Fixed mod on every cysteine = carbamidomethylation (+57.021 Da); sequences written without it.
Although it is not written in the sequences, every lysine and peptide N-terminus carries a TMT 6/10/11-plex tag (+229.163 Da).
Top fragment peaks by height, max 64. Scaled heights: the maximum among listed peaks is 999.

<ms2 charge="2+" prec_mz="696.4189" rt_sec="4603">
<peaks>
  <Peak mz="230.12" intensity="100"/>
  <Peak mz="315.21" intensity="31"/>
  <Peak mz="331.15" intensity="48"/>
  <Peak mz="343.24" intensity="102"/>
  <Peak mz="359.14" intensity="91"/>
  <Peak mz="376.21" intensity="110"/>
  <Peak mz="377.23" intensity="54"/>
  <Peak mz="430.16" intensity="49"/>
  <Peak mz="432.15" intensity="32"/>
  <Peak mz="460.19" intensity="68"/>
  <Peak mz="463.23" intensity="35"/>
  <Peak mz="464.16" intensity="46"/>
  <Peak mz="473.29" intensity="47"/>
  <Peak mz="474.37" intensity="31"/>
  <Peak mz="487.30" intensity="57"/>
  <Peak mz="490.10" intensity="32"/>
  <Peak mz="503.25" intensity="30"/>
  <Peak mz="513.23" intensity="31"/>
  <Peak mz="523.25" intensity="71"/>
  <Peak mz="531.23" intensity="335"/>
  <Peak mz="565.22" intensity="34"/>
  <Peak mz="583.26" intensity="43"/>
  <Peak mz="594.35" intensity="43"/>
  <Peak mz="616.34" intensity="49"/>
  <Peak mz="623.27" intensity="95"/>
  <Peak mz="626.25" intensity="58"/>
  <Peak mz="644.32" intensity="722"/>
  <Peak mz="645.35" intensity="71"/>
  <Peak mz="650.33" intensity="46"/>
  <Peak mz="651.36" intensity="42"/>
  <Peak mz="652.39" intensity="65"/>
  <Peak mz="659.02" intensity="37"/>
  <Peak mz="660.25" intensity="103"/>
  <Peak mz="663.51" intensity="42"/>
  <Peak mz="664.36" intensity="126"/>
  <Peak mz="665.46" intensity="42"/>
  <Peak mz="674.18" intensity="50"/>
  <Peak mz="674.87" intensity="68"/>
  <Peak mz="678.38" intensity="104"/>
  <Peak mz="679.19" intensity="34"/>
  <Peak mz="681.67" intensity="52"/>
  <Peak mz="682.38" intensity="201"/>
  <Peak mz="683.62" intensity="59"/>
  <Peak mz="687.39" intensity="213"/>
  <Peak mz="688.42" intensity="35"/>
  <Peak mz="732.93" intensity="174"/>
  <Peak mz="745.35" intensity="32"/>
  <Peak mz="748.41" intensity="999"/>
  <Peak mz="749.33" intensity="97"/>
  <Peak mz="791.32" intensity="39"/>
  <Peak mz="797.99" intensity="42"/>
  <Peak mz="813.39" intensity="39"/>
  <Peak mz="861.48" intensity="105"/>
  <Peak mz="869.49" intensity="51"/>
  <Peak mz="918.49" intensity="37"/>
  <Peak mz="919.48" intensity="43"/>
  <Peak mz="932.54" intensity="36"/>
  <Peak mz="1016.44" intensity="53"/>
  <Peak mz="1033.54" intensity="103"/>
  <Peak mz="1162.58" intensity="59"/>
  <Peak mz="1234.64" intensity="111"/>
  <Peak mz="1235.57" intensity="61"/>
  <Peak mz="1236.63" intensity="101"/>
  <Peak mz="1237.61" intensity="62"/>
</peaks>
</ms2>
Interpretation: ETALPGAFK, 0.99
Modified residues: only the fixed ones | Calculated monoisotopic mass: 1390.8226 Da | Error: +0.5 ppm | Matched intensity: 56% | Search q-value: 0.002 | Protein match: Myosin-9 (MYH9, P35579) | Residues: 629-637 | Precursor neutral mass: 1390.823 Da | Stretches of unproven order: P5-G6
Peak labels:
331.15: a1
359.14: b1
376.21: y1
432.15: a2
460.19: b2
503.25: a3
513.23: b3-H2O
523.25: y2
531.23: b3
594.35: y3
616.34: a4
626.25: b4-H2O
644.32: b4
645.35: b4+i
687.39: precursor-H2O^2
748.41: y5
749.33: y5+i
861.48: y6
869.49: b7
932.54: y7
1016.44: b8
1033.54: y8

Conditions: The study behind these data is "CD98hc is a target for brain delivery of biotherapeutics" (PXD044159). The sample was sourced from Homo sapiens. Proteins were cut into peptides with trypsin. Which instrument and fragmentation? Orbitrap Fusion and CID. Fragment tolerance: 0.5 m/z.